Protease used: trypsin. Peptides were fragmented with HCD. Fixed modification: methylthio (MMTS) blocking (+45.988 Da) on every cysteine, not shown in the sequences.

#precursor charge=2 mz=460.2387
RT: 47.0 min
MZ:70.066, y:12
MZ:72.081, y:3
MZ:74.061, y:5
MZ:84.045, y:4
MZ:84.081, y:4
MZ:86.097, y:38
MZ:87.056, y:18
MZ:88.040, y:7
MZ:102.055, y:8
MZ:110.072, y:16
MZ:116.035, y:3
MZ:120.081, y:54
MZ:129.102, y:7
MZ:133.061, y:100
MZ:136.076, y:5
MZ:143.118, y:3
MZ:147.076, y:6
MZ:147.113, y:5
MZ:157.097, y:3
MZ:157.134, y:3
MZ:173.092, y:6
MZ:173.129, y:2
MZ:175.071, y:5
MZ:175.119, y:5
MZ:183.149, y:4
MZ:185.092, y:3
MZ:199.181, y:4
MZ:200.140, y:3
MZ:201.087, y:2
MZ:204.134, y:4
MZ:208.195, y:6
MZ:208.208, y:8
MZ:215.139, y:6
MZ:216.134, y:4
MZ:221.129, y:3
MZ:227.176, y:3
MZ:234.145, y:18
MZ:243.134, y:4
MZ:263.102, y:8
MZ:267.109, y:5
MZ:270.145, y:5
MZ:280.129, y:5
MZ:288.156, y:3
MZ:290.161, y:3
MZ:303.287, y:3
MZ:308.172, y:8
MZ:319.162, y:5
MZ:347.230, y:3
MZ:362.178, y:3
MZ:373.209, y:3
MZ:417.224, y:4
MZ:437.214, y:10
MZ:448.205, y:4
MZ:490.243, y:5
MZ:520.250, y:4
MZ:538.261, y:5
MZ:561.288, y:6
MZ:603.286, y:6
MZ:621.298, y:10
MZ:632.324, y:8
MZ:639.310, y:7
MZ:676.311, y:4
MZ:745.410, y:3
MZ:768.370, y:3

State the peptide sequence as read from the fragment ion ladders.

At charge 2+, a precursor m/z of 460.2387 gives a neutral mass of 918.463 Da.

We read the y series from the C-terminus, starting from water plus a proton (19.018):
y1 147.113: +128.095 = K
y2 204.134: +57.021 = G
y3 319.162: +115.028 = D
y4 448.205: +129.043 = E
y5 561.288: +113.083 = L/I
y6 632.324: +71.036 = A
y7 745.410: +113.086 = L/I
Final y -> MH+: 174.06 = a gap consistent with S + S

Take a proton (1.007) as the start and read the b series from the N-terminus:
b2 175.071: +174.064 = a gap consistent with S + S
b3 288.156: +113.085 = L/I

So far the sequence reads [174.064]LALEDGK, with masses in place of the unread parts. L stands for leucine or isoleucine, which have the same mass.

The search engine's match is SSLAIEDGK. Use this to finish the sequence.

- SS: calculated 174.064, observed 174.064
Peptide mass: 918.466 Da (calculated).

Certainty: near certain, 99%
Fragment matches: y1 +K (147.11), y2 +G (204.13), y3 +D (319.16), y4 +E (448.21), y5 +I (561.29), y6 +A (632.32), y7 +L (745.41), y7²⁺ (373.21), b2 +SS (175.07), b3 +L (288.16), y1-H2O (129.10), b3-H2O (270.15), a2 (147.08), imm E-H2O (84.05), imm K-NH3 (84.08), imm L/I (86.10), imm D (88.04), imm E (102.06)